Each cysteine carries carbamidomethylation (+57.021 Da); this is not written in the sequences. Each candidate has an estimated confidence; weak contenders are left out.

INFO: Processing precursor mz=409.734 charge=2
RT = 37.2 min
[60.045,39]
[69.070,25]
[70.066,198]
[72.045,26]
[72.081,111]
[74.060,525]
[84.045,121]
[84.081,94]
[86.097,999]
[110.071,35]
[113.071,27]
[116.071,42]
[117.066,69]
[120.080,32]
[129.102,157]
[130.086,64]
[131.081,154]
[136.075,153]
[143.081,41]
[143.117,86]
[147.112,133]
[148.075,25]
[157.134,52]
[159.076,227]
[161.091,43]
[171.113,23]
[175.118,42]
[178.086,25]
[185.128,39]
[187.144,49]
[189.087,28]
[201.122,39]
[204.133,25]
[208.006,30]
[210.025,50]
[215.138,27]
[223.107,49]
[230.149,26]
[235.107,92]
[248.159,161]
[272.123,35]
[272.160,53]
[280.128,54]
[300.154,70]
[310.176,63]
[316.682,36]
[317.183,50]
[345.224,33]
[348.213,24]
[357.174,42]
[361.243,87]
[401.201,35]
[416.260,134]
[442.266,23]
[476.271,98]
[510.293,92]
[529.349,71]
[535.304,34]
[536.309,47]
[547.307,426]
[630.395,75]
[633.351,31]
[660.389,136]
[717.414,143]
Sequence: TGIADITK, secure, 99%
Modifications: none; Chemical formula: C35H63N9O13; Intensity explained: 64%; Bonds covered: 7 of 7; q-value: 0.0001; Precursor neutral mass: 817.453 Da
Fragment annotation:
  147.112 y1 +K
  248.159 y2 +T
  361.243 y3 +I
  476.271 y4 +D
  547.307 y5 +A
  660.389 y6 +I
  717.414 y7 +G
  159.076 b2 +TG
  272.160 b3 +I
  129.102 y1-18
  130.086 y1-17
  230.149 y2-18
  74.060 a1
  131.081 a2
  143.117 internal GI-28
  157.134 internal IA-28
  171.113 internal GI
  185.128 internal IA
  187.144 internal IT-28
  215.138 internal IT
  300.154 internal IAD
  357.174 internal GIAD
  401.201 internal ADIT
  84.081 imm K-17
  86.097 imm L/I

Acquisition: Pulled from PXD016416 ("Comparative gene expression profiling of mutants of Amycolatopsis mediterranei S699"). The biological material was derived from Amycolatopsis mediterranei S699. Sample conditions: material: cells. The protein sample was treated with trypsin for digestion. The instrument used was Q Exactive.